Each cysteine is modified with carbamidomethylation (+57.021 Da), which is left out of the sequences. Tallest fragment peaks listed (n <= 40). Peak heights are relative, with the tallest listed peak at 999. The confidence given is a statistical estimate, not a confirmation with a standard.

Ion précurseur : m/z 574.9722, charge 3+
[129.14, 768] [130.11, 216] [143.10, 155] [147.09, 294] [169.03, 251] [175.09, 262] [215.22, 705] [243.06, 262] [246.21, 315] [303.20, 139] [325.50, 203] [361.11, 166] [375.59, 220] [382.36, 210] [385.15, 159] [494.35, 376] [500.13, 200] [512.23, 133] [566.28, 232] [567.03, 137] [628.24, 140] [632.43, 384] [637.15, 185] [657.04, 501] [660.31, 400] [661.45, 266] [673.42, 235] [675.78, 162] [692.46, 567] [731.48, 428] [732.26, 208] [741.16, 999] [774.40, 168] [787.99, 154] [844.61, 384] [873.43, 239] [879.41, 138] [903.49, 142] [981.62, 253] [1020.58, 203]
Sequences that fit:
1. IEPATDDHLVEVTKR [very high]
Modified residues: none; Elemental formula: C74H123N21O26; Theoretical neutral mass: 1721.8948 Da; Mass error: -0.0 ppm; Cleavages seen: 11 of 14; Taxon: Mycolicibacterium smegmatis; Measured neutral mass: 1721.895 Da; Order not shown by the fragments: I1-E2, E11-V12
Fragment ions:
- y13²⁺, 741.16
- a2, 215.22
- y12²⁺, 692.46
- y11²⁺, 657.04
- y6, 731.48
- b12²⁺, 660.31
- y5, 632.43
- y7, 844.61
- y13³⁺ or b5-H2O, 494.35
- y1, 175.09
- b2, 243.06
- y8, 981.62
- y2, 303.20
- b8, 879.41
- b5, 512.23

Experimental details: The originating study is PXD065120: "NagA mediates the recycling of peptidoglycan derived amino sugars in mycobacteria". Species of origin: Mycolicibacterium smegmatis. Sample conditions: material: whole cells; medium: Middlebrook 7H9; time: mid-exponential phase (OD600 0.8); genotype: wild type. The peptides come from proteins digested with trypsin. Data were collected on Orbitrap Fusion. Fragment masses are of low resolution, good to about 0.5 m/z.